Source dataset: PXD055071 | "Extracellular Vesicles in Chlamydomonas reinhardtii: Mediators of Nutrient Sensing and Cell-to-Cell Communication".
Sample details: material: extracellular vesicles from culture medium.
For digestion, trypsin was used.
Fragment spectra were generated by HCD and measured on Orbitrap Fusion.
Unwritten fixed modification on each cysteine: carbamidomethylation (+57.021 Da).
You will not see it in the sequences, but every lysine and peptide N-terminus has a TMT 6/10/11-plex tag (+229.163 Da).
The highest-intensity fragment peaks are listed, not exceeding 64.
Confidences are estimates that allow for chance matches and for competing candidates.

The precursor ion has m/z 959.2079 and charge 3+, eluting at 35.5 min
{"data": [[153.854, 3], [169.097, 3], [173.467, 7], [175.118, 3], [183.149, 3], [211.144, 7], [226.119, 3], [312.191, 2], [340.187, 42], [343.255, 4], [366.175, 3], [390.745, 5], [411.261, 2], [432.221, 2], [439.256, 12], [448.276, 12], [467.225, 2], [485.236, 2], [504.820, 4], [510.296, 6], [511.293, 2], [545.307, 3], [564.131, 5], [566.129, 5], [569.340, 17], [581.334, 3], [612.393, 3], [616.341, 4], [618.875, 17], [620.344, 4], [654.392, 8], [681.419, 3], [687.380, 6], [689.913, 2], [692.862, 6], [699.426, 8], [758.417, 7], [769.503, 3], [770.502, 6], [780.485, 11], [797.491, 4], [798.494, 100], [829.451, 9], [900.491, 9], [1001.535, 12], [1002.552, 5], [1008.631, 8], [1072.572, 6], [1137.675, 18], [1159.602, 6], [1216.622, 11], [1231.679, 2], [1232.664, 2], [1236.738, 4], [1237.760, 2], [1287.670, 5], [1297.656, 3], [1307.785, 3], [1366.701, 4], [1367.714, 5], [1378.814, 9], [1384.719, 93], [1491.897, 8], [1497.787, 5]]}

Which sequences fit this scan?
1. LPTASVPLEVAALPAGSATAAAAALQER (0.99)

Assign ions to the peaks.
[(175.118, "y(1)"), (432.221, "y(3)"), (545.307, "y(4)"), (616.341, "y(5)"), (687.380, "y(6)"), (758.417, "y(7)"), (829.451, "y(8)"), (900.491, "y(9)"), (1001.535, "y(10)"), (1072.572, "y(11)"), (1159.602, "y(12)"), (1216.622, "y(13)"), (1287.670, "y(14)"), (1384.719, "y(15)"), (692.862, "y(15)++"), (1497.787, "y(16)"), (343.255, "b(1)"), (612.393, "b(4)"), (699.426, "b(5)"), (798.494, "b(6)"), (1008.631, "b(8)"), (1137.675, "b(9)"), (1236.738, "b(10)"), (1307.785, "b(11)"), (1378.814, "b(12)"), (1491.897, "b(13)"), (1366.701, "y(15)-H2O"), (681.419, "b(5)-H2O"), (780.485, "b(6)-H2O"), (770.502, "a(6)"), (169.097, "internal PA"), (183.149, "internal PL-CO"), (211.144, "internal PL"), (226.119, "internal PAG"), (340.187, "internal PLE"), (439.256, "internal VPLE"), (485.236, "internal PAGSAT"), (510.296, "internal PLEVA"), (581.334, "internal PLEVAA"), (1367.714, "y(15)-H2O isotope")]

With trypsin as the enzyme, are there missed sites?
Zero missed sites.

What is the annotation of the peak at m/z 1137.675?
That peak, m/z 1137.675, is b(9): the first 9 residues (LPTASVPLE), charge 1+.